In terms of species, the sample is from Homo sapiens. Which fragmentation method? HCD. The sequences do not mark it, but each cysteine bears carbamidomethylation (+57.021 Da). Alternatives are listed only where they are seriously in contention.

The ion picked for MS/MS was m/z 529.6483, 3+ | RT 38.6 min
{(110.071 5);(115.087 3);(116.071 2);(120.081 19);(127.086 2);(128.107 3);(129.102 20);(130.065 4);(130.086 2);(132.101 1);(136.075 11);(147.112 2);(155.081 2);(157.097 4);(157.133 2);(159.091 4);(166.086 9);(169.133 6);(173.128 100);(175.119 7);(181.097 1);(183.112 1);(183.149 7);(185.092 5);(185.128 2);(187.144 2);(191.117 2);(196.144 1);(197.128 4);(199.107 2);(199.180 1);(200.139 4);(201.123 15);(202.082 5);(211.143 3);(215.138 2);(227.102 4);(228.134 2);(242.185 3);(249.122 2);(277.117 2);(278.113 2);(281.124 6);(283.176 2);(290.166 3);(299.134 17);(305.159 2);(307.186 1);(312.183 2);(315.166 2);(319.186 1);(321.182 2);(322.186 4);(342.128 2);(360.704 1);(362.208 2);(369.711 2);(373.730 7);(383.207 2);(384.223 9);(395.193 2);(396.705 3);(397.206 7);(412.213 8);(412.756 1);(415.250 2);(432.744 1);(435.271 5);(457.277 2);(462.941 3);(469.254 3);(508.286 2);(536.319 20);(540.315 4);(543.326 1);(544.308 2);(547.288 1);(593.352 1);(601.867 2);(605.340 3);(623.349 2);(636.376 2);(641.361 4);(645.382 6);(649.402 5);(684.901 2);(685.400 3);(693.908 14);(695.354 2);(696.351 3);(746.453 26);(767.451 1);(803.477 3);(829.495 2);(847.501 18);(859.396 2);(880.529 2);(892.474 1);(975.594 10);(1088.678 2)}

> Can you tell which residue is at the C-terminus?
Arginine, symbol R.

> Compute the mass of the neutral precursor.
In daltons, 1585.923, from (m/z − 1.00728) × 3.

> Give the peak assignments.
120.081 imm F | 157.097 internal PS-28 | 173.128 a2 | 175.119 y1 | 181.097 internal TP-18 | 183.112 b2-18 | 183.149 internal LP-28 | 185.092 internal PS | 187.144 internal IT-28 | 197.128 internal IT-18 | 199.107 internal TP | 200.139 internal NL-28 | 201.123 b2 | 202.082 internal SN | 211.143 internal LP | 215.138 internal IT | 228.134 internal NL | 242.185 internal LK | 281.124 internal PSN-18 | 299.134 internal PSN | 305.159 y2-17 | 315.166 internal SNL | 322.186 y2 | 362.208 b7-17^2 | 373.730 y6^2 | 415.250 y7-18^2 | 435.271 y3 | 457.277 internal NLKT | 462.941 y12^3 | 536.319 y4 | 540.315 internal PSNLK | 593.352 y10-17^2 | 601.867 y10^2 | 636.376 y11-18^2 | 641.361 internal PSNLKT | 645.382 y11^2 | 649.402 y5 | 684.901 y12-18^2 | 685.400 y12-17^2 | 693.908 y12^2 | 746.453 y6 | 829.495 y7-18 | 847.501 y7 | 975.594 y8 | 1088.678 y9

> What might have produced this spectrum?
1) SLPSNLKTPITLFR (confidence 99%)